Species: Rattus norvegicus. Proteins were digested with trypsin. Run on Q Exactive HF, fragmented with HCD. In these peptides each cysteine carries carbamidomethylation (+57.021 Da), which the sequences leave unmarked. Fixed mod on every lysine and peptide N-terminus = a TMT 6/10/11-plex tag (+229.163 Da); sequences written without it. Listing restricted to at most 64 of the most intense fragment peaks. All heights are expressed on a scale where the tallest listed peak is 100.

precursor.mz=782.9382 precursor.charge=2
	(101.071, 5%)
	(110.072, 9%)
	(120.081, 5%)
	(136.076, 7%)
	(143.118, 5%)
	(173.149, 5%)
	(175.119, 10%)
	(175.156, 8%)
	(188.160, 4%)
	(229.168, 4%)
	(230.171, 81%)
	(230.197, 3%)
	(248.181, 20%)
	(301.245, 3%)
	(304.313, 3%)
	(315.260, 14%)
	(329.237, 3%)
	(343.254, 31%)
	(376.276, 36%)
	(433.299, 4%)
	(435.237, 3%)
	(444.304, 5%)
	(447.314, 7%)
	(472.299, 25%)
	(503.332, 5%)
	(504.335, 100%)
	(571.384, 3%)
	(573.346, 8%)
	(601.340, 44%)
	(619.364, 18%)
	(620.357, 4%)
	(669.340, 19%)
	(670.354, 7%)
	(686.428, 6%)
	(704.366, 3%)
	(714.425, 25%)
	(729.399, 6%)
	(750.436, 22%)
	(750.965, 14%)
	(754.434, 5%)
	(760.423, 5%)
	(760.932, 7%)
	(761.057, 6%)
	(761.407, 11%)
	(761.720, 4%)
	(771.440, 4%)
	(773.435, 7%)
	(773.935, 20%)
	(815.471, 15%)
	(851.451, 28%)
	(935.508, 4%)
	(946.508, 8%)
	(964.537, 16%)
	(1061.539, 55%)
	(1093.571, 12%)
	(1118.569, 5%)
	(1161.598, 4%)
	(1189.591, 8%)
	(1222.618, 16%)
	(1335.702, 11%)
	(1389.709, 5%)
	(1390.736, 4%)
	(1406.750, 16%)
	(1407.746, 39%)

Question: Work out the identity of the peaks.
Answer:
m/z 230.171: tag ion
m/z 315.260: a1+
m/z 343.254: b1+
m/z 376.276: y1+
m/z 444.304: a2+
m/z 447.314: y2+
m/z 472.299: b2+
m/z 504.335: y3+
m/z 573.346: a3+
m/z 601.340: b3+
m/z 619.364: y4+
m/z 686.428: a4+
m/z 714.425: b4+
m/z 773.935: parent-H2O++
m/z 815.471: b5+
m/z 851.451: y6+
m/z 946.508: b6+
m/z 964.537: y7+
m/z 1061.539: b7+
m/z 1093.571: y8+
m/z 1118.569: b8+
m/z 1161.598: a9+
m/z 1189.591: b9+
m/z 1222.618: y9+

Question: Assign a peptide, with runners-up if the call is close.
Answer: LEEITMDGAK - 0.99